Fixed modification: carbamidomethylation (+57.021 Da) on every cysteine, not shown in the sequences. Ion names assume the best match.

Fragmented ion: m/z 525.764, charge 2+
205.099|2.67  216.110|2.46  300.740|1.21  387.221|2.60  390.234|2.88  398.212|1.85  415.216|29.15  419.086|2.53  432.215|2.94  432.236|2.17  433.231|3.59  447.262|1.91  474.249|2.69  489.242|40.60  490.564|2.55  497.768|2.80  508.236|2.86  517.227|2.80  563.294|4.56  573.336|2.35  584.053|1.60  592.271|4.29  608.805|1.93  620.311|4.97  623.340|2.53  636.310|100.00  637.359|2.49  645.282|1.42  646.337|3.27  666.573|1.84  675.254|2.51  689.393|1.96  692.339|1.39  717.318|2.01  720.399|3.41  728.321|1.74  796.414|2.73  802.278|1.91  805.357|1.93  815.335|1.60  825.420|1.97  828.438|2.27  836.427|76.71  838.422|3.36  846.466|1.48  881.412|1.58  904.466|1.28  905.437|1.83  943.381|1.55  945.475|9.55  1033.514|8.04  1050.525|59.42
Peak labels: y4 432.22, y5 489.24, y6 636.31, y7 836.43, b3 415.22, b7 805.36, a3 387.22, parent 1050.53, internal-VK(+72.02)F 447.26
Proposed peptide: DVK(+72.02)FGADAR
Reliability: highly likely, 90%
Close rivals: -
PTMs: lactylation on K3; Elemental formula: C45H71N13O16; Theoretical neutral mass: 1049.5142 Da; Bonds covered: 5 of 8; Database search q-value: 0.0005; Protein: 60 kDa heat shock protein, mitochondrial (Hspd1, P63038); Species: Mus musculus; Neutral mass: 1049.513 Da; Order taken from the database: D1-V2, A6-D7, A8-R9

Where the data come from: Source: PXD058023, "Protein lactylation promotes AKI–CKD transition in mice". The analysed material came from Mus musculus. Sample details: material: kidney. The peptides come from proteins digested with trypsin. Instrument | timsTOF Pro. The software merged each recognised isotope cluster into one peak at charge 1.